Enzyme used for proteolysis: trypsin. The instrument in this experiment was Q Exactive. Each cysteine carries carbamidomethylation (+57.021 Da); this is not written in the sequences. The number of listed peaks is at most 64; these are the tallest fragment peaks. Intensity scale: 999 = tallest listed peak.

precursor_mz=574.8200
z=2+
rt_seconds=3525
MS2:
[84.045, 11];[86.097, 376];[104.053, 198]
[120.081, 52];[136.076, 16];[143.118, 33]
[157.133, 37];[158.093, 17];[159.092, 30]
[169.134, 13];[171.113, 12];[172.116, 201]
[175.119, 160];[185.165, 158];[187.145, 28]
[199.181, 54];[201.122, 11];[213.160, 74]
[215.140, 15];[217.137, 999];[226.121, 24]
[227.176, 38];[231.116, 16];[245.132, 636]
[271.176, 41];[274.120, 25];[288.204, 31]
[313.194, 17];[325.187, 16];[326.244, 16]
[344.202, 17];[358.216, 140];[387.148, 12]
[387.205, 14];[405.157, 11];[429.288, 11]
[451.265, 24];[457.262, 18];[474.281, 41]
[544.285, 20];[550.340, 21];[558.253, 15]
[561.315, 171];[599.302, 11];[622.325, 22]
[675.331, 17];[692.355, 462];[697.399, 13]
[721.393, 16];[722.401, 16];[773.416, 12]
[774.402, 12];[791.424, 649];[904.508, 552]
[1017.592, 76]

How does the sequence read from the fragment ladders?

The precursor sits at m/z 574.8200 with charge 2+, so the neutral mass is 1147.625 Da.

y series, read from the C-terminus, beginning at water plus a proton (19.018):
y1 175.119: +156.101 = R
y2 288.204: +113.085 = L/I
y3 474.281: +186.077 = W
y4 561.315: +87.034 = S
y5 692.355: +131.040 = M
y6 791.424: +99.069 = V
y7 904.508: +113.084 = L/I
y8 1017.592: +113.084 = L/I
The whole peptide (MH+) lies 131.04 above the last y ion, matching M

With a proton (1.007) as the starting point, the b ladder from the N-terminus reads:
b2 245.132: +244.125 = perhaps F + P, or L/I + M (order unknown)
b3 358.216: +113.084 = L/I

The peptide comes out as MLIVMSWLR, calculated mass 1147.625 Da. The ladders do not distinguish L from I.

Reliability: firm
Assigned peaks: y1 175.119, y2 288.204, y3 474.281, y4 561.315, y5 692.355, y6 791.424, y7 904.508, y8 1017.592, b2 245.132, b3 358.216, y1-NH3 158.093, y2-NH3 271.176, y4-NH3 544.285, y5-NH3 675.331, y6-H2O 773.416, y6-NH3 774.402, a2 217.137, int(IV-CO) 185.165, int(LI-CO) 199.181, int(IV) 213.160, int(LI) 227.176, int(VM) 231.116, int(SW) 274.120, int(LIV) 326.244, int(IVM) 344.202, int(MSW-H2O) 387.148, int(SWL) 387.205, int(MSW) 405.157, L/I immonium 86.097, M immonium 104.053, W immonium 159.092